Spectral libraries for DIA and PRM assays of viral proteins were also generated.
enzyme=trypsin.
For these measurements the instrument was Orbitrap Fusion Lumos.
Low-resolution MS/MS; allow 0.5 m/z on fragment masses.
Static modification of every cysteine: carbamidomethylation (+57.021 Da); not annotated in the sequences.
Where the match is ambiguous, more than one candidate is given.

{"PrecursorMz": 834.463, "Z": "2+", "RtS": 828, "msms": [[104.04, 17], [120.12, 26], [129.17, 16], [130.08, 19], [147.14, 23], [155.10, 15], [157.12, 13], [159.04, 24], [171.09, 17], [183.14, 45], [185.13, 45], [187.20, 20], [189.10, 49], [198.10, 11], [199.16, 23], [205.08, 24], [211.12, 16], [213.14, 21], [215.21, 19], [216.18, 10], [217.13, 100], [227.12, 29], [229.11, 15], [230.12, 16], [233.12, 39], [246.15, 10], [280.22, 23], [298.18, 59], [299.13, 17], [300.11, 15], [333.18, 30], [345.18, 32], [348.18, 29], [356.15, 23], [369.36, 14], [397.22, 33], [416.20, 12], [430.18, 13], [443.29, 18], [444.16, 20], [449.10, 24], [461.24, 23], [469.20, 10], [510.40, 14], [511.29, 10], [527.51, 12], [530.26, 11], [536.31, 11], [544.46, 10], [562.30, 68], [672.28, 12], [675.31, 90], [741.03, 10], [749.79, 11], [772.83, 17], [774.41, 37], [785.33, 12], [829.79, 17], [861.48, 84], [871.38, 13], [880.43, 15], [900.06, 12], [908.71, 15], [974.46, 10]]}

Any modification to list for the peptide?
No modification to report.

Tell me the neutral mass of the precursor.
It comes to 1666.911 Da, via (m/z − 1.00728) × 2.

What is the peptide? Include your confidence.
#1 ALLVLLDEEAANAPTK [firm]

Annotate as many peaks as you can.
129.17 = y1-H2O, 130.08 = y1-NH3, 147.14 = y1, 157.12 = a2, 185.13 = b2, 230.12 = y2-H2O, 280.22 = b3-H2O, 298.18 = b3, 345.18 = y3, 369.36 = a4, 397.22 = b4, 416.20 = y4, 510.40 = b5, 530.26 = y5, 672.28 = y7

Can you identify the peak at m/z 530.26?
m/z 530.26 is assigned as y5, that is, the last 5 residues (NAPTK), charge 1+.

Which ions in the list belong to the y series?
y1, y3, y4, y5 and y7.